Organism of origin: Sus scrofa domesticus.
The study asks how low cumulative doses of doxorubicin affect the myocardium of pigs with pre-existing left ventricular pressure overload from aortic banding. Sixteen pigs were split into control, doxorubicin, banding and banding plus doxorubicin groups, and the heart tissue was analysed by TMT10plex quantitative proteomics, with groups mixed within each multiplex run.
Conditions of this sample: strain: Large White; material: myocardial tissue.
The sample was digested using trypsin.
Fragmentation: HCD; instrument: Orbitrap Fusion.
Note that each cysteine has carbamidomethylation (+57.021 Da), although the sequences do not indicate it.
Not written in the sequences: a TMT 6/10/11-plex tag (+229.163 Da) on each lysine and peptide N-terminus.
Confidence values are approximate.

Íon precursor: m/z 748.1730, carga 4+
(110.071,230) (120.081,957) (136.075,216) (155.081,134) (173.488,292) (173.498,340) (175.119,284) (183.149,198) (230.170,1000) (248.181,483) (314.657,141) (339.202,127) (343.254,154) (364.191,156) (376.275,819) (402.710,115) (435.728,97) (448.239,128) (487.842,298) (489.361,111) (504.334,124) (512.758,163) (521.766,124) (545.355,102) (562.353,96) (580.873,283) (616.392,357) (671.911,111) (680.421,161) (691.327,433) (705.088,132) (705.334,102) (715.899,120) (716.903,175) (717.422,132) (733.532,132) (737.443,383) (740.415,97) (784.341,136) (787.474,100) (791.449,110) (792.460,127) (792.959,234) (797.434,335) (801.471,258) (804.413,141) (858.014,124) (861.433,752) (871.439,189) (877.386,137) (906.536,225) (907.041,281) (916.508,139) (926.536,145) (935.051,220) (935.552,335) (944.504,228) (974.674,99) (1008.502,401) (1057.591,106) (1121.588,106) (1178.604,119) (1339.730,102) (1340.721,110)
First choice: M(+15.99)AENLGFLGPLQNQAADQIKK
Posterior probability: 99%
Alternatives: -
PTMs: oxidation on M1
Elemental formula: C124[13C]12H224N31[15N]3O38S
Monoisotopic mass: 2988.6675 Da
Error: -1.5 ppm
Intensity explained: 66%
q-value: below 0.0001
Residues the ladder does not order: M1-A2, E3-N4, Q18-I19
Peak annotations:
(110.071,230)[?] (120.081,957)[imm(F)] (136.075,216)[?] (155.081,134)[internal-GP] (173.488,292)[?] (173.498,340)[?] (175.119,284)[?] (183.149,198)[?] (230.170,1000)[intact tag] (248.181,483)[?] (314.657,141)[?] (339.202,127)[internal-PLQ] (343.254,154)[?] (364.191,156)[?] (376.275,819)[y1] (402.710,115)[?] (435.728,97)[?] (448.239,128)[b2] (487.842,298)[y4++] (489.361,111)[?] (504.334,124)[?] (512.758,163)[?] (521.766,124)[?] (545.355,102)[y5++] (562.353,96)[?] (580.873,283)[y6++] (616.392,357)[y7++] (671.911,111)[y8-NH3++] (680.421,161)[y8++] (691.327,433)[b4] (705.088,132)[?] (705.334,102)[?] (715.899,120)[?] (716.903,175)[?] (717.422,132)[?] (733.532,132)[y2] (737.443,383)[y9++] (740.415,97)[b5-CH4SO] (784.341,136)[?] (787.474,100)[?] (791.449,110)[?] (792.460,127)[y10-H2O++] (792.959,234)[y10-NH3++] (797.434,335)[b6-CH4SO] (801.471,258)[y10++] (804.413,141)[b5] (858.014,124)[y11++] (861.433,752)[b6] (871.439,189)[?] (877.386,137)[?] (906.536,225)[y12++] (907.041,281)[y12++ M+1] (916.508,139)[?] (926.536,145)[y13-NH3++] (935.051,220)[y13++] (935.552,335)[y13++ M+1] (944.504,228)[b7-CH4SO] (974.674,99)[y4] (1008.502,401)[b7] (1057.591,106)[b8-CH4SO] (1121.588,106)[b8] (1178.604,119)[b9] (1339.730,102)[?] (1340.721,110)[?]